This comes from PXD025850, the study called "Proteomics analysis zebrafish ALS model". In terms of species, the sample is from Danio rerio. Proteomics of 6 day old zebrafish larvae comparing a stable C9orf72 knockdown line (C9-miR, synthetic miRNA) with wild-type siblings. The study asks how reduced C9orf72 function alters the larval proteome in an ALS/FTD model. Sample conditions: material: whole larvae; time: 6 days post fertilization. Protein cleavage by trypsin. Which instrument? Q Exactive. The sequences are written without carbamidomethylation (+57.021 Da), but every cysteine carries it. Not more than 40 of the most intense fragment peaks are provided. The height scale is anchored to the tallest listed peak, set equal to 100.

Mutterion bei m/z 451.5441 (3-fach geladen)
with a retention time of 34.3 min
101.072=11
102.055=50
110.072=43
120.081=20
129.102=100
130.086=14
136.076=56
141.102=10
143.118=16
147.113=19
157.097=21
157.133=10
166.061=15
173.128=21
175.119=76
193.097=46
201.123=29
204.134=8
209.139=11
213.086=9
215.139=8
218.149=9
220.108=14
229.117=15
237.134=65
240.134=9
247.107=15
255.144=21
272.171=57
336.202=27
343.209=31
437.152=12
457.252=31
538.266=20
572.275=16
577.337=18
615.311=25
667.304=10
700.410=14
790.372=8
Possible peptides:
1. VHVSDENDNAPR: 99%
PTMs: none
Chemical formula: C54H85N19O22
Error: -0.9 ppm
Intensity explained: 45%
Bonds covered: 9 of 11
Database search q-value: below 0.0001
Source protein: Protocadherin 10a (pcdh10a, Q6NYV7)
Fragment annotation: 175.119 is y1, 237.134 is b2, 272.171 is y2, 102.055 is immonium E, 110.072 is immonium H, 343.209 is y3, 457.252 is y4, 336.202 is b3, 255.144 is y2-NH3, 538.266 is b5, 572.275 is y5, 209.139 is a2, 667.304 is b6